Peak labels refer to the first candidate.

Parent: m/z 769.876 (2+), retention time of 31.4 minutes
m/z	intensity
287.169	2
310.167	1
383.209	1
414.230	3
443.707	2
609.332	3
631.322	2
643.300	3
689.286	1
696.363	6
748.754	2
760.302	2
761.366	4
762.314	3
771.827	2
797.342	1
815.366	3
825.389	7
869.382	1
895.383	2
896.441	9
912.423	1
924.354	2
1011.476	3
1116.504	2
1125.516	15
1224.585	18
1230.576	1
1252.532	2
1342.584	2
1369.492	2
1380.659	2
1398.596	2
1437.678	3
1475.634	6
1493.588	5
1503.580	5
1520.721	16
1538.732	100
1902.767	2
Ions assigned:
* 310.167 = y2 +YK
* 609.332 = y4 +WI
* 696.363 = y5 +S
* 825.389 = y6 +E
* 896.441 = y7 +A
* 1011.476 = y8 +D
* 1125.516 = y9 +N
* 1224.585 = y10 +V
* 1380.659 = y12 +GV
* 1437.678 = y13 +G
* 414.230 = b5
* 643.300 = b7 +ND
* 1116.504 = b11
* 761.366 = parent-NH3^2+
* 1538.732 = parent
Top candidate: TGGVVNDAESWIYK
Chance of being right: 0.99
Runners-up: n/a
Modifications: none; Formula: C69H103N17O23; Explained intensity: 71%; Measured neutral mass: 1537.737 Da; Order taken from the database: G3-V4, Y13-K14

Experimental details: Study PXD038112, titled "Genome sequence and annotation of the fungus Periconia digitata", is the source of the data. The analysed material came from Periconia digitata. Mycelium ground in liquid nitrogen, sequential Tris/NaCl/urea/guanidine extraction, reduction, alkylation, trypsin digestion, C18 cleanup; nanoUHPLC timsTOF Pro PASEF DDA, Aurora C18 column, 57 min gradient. Experimental condition: strain: Y3 (CNCM I-4278); material: mycelium. The proteins had been digested by trypsin. Spectra were acquired on timsTOF Pro.